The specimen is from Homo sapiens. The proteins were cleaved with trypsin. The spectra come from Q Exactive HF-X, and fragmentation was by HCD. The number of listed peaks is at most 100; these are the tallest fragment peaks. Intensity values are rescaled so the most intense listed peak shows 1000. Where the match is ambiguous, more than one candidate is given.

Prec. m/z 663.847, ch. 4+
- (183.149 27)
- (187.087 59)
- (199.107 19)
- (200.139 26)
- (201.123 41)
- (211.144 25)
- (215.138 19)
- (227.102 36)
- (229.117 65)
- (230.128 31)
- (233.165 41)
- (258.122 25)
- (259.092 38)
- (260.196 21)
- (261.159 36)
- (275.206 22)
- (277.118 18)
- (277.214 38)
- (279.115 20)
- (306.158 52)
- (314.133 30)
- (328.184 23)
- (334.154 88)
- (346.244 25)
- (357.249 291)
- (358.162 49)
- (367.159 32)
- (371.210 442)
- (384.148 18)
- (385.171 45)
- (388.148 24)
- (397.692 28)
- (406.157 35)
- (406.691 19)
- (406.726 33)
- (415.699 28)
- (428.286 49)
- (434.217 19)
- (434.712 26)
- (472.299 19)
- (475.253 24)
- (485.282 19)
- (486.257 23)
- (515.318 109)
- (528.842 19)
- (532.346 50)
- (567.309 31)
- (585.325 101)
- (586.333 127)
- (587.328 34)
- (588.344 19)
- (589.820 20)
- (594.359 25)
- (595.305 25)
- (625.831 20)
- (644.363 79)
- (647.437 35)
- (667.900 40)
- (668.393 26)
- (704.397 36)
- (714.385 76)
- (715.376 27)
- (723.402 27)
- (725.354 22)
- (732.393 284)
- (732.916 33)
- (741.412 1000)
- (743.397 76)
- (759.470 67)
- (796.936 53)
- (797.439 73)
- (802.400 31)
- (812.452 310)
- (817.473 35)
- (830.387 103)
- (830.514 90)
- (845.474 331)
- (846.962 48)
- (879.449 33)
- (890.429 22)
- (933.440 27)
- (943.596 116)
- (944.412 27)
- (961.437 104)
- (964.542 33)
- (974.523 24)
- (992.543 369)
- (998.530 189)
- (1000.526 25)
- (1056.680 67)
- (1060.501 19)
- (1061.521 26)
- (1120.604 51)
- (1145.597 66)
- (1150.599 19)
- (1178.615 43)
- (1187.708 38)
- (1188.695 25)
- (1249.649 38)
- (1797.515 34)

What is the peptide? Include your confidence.
ELRETNSMVEEFMLLANISVAKK, probability 99%

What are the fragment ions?
215.138 a2; 275.206 y2; 306.158 b5-H2O^2+; 346.244 y3; 406.691 b7-H2O^2+; 415.699 b7^2+; 428.286 y4-NH3; 472.299 y9^2+; 515.318 y5-NH3; 528.842 y10^2+; 532.346 y5; 594.359 y11^2+; 667.900 y12^2+; 723.402 y13-H2O^2+; 725.354 b6-H2O; 759.470 y7; 796.936 y14^2+; 797.439 y14^2+ isotope; 802.400 a7; 830.387 b7; 830.514 y8; 933.440 a8; 943.596 y9; 944.412 b8-NH3; 961.437 b8; 1056.680 y10; 1060.501 b9; 1187.708 y11
Likely co-fragmented peptide: KEDLVFIFWAPESAPLK, charge 3, m/z 664.03; its peaks: 260.196 y2; 357.249 y3; 486.257 b4; 585.325 b5; 644.363 y6; 732.393 b6; 741.412 y7; 812.452 y8; 845.474 b7; 992.543 b8; 998.530 y9; 1145.597 y10; 1178.615 b9; 1249.649 b10